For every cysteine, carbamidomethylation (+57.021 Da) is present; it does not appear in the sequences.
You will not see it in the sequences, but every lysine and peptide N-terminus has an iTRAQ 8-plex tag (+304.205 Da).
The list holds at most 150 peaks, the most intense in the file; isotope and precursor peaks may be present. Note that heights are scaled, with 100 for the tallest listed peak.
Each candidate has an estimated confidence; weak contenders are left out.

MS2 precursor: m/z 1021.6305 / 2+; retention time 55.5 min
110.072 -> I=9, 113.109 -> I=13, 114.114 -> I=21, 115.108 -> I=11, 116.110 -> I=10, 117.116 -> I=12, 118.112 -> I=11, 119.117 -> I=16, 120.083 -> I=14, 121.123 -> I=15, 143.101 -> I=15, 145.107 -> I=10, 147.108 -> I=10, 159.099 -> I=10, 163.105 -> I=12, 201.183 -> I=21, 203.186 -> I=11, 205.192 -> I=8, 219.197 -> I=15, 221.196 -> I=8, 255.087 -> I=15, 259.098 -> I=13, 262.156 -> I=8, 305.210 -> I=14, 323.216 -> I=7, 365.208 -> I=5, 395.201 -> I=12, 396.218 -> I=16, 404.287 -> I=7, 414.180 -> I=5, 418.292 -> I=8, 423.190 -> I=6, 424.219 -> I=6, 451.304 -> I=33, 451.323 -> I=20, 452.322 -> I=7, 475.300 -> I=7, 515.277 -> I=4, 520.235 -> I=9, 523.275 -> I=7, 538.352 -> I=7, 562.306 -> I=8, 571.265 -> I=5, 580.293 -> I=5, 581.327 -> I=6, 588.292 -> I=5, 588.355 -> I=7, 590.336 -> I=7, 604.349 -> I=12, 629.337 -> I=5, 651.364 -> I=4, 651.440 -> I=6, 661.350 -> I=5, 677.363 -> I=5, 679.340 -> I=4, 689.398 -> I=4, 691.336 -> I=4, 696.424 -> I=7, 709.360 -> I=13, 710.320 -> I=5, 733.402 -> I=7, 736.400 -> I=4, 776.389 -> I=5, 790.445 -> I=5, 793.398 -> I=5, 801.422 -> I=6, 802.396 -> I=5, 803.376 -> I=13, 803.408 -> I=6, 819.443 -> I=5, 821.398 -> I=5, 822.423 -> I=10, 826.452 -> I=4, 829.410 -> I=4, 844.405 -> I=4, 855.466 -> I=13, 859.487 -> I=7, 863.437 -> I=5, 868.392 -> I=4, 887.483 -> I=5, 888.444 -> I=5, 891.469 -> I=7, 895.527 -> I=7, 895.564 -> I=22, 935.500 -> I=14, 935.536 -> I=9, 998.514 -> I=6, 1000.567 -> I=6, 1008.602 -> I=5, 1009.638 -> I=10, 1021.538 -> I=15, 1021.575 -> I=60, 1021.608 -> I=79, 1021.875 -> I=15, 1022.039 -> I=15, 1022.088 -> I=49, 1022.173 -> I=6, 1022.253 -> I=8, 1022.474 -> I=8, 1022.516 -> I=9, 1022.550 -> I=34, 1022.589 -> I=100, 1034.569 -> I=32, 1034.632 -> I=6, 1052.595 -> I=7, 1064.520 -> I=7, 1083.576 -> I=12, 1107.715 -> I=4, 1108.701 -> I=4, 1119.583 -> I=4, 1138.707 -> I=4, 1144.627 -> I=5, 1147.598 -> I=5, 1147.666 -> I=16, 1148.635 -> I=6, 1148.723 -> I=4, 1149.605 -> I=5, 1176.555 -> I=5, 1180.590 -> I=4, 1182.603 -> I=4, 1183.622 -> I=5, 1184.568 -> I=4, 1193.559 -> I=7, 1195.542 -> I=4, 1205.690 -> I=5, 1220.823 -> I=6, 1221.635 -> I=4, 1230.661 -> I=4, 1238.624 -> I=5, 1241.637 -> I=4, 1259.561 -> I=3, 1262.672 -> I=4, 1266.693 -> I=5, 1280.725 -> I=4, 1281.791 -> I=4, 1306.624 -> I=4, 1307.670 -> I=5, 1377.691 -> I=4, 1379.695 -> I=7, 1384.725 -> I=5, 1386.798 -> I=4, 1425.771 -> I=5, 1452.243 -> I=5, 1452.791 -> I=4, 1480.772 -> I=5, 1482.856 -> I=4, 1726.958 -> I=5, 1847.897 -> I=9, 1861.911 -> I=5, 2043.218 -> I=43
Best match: SMGELLVLPFLSK, confident, 99%
Modified residues: only the fixed ones
Intensity explained: 23%
Bond coverage: 9 of 12
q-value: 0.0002
Neutral mass: 2041.246 Da
Order not shown by the fragments: S1-M2, G3-E4, P9-F10
Fragment matches:
  113.11 reporter
  114.11 reporter
  115.11 reporter
  116.11 reporter
  117.12 reporter
  118.11 reporter
  119.12 reporter
  305.21 whole tag
  451.32 y1
  523.28 b2
  538.35 y2
  562.31 b3-H2O
  651.44 y3
  691.34 b4-H2O
  709.36 b4
  822.42 b5
  895.56 y5
  935.50 b6
  1021.61 precursor 2+
  1034.57 b7
  1107.72 y7
  1147.67 b8

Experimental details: The sample analysed here came from Arachis hypogaea. Experimental condition: run type: fraction series; material: shell; extract: high-pH reversed-phase peptide fraction; itraq channels: mixed treatment conditions. Digestion of the proteins employed trypsin. Mass spectrometer used: TripleTOF 5600.